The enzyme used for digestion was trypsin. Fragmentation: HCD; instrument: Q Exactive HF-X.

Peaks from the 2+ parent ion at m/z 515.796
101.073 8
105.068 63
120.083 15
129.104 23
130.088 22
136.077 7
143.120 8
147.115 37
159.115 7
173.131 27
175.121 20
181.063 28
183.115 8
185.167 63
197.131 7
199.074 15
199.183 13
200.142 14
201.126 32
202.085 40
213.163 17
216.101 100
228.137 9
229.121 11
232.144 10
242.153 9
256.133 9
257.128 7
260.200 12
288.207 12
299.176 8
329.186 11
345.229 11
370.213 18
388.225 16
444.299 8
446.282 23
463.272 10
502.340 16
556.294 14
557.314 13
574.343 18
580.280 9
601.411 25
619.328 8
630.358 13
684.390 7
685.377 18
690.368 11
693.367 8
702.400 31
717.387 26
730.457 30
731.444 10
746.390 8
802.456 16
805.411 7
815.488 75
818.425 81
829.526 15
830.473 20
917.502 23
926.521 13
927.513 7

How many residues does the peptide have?
It has 8 residues.

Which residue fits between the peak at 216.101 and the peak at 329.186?
Gap of 113.085 observed, consistent with residue mass 113.084 for leucine or isoleucine (L/I).

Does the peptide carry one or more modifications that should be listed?
No modification to report.

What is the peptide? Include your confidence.
SQLQQWIK
ID confidence: 99%

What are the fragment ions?
y1 at 147.115; y2 at 260.200; y3 at 446.282; y4 at 574.343; y5 at 702.400; y6 at 815.488; b2 at 216.101; b3 at 329.186; y1-H2O at 129.104; y1-NH3 at 130.088; y4-NH3 at 557.314; y5-NH3 at 685.377; y7-NH3 at 926.521; b2-NH3 at 199.074; internal QLQ at 370.213; internal LQQW at 556.294; imm. Q at 101.073

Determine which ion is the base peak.
Ion b2 is the peak at m/z 216.101: the first 2 residues (SQ), charge 1+.

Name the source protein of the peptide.
Pseudouridine synthase (RAK27_04640, A0AAW9JMW6, Carnobacterium maltaromaticum), residues 32 to 39.